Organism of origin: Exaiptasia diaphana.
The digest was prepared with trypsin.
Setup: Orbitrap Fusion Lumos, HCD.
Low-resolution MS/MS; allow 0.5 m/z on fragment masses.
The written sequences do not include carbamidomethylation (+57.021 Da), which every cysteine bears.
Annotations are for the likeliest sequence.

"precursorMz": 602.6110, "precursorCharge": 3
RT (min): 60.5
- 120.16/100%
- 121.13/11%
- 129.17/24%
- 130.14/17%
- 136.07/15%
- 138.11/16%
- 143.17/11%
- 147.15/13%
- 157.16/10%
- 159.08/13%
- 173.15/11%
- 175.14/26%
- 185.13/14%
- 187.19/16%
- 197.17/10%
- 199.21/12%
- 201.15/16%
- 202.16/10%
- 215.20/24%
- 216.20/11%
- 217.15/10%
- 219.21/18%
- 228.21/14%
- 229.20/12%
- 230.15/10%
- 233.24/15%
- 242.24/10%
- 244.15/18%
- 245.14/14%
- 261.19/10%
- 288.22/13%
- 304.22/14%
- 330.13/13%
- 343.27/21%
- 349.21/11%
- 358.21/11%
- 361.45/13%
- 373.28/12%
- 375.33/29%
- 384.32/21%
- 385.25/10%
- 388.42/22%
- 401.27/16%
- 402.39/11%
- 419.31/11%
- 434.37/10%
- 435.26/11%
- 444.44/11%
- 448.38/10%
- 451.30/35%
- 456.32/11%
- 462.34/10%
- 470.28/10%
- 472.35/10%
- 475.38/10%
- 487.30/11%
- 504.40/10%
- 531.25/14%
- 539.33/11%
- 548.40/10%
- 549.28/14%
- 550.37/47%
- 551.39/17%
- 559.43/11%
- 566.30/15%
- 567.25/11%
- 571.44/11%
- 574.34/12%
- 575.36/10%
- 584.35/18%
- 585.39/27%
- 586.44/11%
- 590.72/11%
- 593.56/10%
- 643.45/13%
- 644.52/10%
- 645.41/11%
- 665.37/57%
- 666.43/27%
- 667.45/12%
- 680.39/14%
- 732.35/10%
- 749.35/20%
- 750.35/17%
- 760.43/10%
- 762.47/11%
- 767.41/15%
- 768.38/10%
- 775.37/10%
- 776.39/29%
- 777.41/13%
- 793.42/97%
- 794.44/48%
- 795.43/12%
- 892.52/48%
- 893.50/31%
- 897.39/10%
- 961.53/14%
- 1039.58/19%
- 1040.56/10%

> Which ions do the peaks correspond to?
175.14 y1 +R, 304.22 y2 +E, 451.30 y3 +F, 550.37 y4 +V, 665.37 y5 +D, 793.42 y6 +Q, 892.52 y7 +V, 1039.58 y8 +F, 219.21 b2 +AM(+15.99), 419.31 b4 +SI, 566.30 b5 +M(+15.99), 680.39 b6 +N, 767.41 b7 +S, 384.32 b7^2, 571.44 b10^2 +FVQ, 157.16 y1-H2O, 776.39 y6-NH3, 201.15 b2-H2O, 401.27 b4-H2O, 120.16 immonium F, 551.39 y4 iso1, 666.43 y5 iso1, 777.41 y6-NH3 iso1, 893.50 y7 iso1, 1040.56 y8 iso1

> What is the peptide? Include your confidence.
AM(+15.99)SIM(+15.99)NSFVQDVFER (firm, 99%)

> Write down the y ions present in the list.
y1, y2, y3, y4, y5, y6, y7 and y8.